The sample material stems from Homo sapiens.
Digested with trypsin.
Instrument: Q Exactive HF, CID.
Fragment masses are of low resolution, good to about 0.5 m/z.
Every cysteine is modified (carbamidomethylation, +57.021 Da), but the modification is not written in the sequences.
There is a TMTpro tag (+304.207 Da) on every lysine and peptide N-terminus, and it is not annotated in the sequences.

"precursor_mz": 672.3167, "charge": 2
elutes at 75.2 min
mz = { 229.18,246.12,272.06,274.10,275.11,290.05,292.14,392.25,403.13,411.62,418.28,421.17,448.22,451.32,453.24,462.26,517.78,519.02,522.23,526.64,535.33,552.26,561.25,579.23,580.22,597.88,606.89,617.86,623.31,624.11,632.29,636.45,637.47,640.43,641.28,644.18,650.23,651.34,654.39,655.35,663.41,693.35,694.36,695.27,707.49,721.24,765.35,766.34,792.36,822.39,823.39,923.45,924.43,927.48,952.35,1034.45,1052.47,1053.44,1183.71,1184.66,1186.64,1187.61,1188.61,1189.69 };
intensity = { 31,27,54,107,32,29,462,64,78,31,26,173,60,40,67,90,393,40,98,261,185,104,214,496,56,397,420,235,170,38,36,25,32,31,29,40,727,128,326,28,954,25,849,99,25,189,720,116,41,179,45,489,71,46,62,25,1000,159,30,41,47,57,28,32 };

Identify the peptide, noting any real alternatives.
SCAAAGTECL, probability 0.99

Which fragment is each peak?
y2-H2O 274.10 | y2 292.14 | b1 392.25 | y3-H2O 403.13 | y3 421.17 | y4 522.23 | b2 552.26 | y5-H2O 561.25 | y5 579.23 | y5 isotope 580.22 | b3 623.31 | y6-H2O 632.29 | y6 650.23 | y6 isotope 651.34 | prec-H2O++ 663.41 | b4 694.36 | b4 isotope 695.27 | y7 721.24 | b5 765.35 | b5 isotope 766.34 | y8 792.36 | b6 822.39 | b6 isotope 823.39 | b7 923.45 | b7 isotope 924.43 | y9 952.35 | b8-H2O 1034.45 | b8 1052.47 | b8 isotope 1053.44

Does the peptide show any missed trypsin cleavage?
Zero.

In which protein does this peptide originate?
Trypsin (P00761, Sus scrofa), residues 116 to 125.

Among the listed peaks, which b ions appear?
b1, b2, b3, b4, b5, b6, b7 and b8.